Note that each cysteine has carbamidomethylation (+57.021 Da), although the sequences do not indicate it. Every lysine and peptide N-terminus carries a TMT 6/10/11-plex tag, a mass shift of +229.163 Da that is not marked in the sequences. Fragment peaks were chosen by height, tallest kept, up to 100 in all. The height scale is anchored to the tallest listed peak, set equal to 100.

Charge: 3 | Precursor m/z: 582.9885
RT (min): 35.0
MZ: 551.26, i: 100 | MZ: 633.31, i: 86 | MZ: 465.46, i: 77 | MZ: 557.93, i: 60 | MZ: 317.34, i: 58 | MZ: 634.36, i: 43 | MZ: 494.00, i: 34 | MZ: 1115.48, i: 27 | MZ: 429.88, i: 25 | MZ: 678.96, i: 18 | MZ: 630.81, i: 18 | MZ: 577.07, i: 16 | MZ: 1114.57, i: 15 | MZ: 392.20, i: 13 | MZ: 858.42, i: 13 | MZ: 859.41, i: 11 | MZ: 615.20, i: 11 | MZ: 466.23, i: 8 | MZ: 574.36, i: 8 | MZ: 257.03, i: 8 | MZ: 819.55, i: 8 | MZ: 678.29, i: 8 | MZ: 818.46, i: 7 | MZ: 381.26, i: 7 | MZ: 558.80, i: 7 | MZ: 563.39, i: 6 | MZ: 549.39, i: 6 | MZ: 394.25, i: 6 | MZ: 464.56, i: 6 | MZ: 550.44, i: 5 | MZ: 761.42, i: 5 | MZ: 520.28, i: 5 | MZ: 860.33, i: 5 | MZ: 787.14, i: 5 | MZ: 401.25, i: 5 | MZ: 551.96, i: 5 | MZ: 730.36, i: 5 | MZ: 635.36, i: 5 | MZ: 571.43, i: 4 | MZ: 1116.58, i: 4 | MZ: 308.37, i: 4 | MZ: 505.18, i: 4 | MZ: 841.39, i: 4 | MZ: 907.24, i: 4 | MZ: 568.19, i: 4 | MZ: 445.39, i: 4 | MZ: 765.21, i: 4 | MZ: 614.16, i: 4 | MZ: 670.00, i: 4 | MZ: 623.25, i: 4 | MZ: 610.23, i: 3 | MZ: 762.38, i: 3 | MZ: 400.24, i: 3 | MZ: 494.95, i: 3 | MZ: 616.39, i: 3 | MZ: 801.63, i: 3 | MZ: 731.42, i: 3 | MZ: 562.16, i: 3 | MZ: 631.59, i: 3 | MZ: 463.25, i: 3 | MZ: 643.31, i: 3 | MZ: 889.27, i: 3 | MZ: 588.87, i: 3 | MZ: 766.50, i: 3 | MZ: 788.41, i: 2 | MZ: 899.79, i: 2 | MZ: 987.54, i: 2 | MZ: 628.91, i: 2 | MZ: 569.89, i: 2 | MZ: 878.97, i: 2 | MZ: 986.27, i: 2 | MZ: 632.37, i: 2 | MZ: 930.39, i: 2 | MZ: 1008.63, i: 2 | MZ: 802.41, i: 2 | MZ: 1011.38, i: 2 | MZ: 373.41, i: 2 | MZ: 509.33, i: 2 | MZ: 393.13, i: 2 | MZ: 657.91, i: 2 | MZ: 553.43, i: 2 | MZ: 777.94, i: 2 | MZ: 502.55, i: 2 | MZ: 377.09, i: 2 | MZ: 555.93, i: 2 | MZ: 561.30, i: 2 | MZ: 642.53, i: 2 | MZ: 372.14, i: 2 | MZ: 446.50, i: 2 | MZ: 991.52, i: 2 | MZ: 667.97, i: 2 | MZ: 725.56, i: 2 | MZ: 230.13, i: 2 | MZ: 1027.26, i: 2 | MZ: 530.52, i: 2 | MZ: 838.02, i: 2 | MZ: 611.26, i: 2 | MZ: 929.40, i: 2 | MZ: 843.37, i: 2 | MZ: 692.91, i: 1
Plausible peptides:
#1 M(+15.99)SPEAQPQRTK - 55%
#2 GDLQSQAMVRSVAR - 5%
Different peptides fit this precursor.
Observed mass: 1745.944 Da
Fragment assignments under the best match:
- 317.34: y3++
- 429.88: y5++
- 494.00: y6++ or b7++
- 557.93: b8++
- 577.07: prec-H2O+++
- 615.20: y3-H2O+
- 633.31: y3+
- 634.36: y3+ isotope
- 858.42: y5+
- 889.27: b6+
- 1114.57: b8+

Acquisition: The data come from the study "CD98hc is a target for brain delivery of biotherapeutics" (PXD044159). The analysed material came from Homo sapiens. Peptides were generated by digestion with trypsin. The mass spectrometer used was Orbitrap Fusion, with CID as the fragmentation method. Fragment masses are of low resolution, good to about 0.5 m/z.